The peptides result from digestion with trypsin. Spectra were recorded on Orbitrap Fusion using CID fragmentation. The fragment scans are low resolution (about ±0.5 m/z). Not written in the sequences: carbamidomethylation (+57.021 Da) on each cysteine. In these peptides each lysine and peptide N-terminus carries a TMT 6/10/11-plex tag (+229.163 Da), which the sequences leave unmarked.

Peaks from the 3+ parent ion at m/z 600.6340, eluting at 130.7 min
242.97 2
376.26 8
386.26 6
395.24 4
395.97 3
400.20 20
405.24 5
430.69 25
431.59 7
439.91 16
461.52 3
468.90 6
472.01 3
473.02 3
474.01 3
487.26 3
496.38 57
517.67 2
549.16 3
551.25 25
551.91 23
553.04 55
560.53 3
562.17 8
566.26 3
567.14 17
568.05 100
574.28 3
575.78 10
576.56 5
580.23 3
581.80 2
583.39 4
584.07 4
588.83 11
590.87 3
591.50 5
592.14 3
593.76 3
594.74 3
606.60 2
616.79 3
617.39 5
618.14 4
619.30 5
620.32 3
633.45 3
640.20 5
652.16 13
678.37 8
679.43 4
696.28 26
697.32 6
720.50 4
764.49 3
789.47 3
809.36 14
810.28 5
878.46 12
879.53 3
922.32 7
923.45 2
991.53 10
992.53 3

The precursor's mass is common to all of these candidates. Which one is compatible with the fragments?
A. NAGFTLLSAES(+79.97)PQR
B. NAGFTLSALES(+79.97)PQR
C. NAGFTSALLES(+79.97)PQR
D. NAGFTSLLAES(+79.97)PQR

C; NAGFTSALLES(+79.97)PQR. Count of matched b and y ions: 7 for A, 10 for B, 13 for C and 7 for D.

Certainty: firm, 99%
Ion assignments: 568.05 precursor-H3PO4³⁺; 496.38 b8²⁺; 553.04 b9²⁺; 696.28 y5; 430.69 b7-H2O²⁺; 400.20 y3; 567.14 y4; 439.91 b7²⁺; 809.36 y6; 652.16 b11-H3PO4²⁺; 878.46 b7; 991.53 b8; 697.32 y5 iso1; 810.28 y6 iso1; 619.30 b4; 764.49 b13-H3PO4²⁺; 879.53 b7 iso1; 992.53 b8 iso1; 549.16 y4-H2O; 620.32 b4 iso1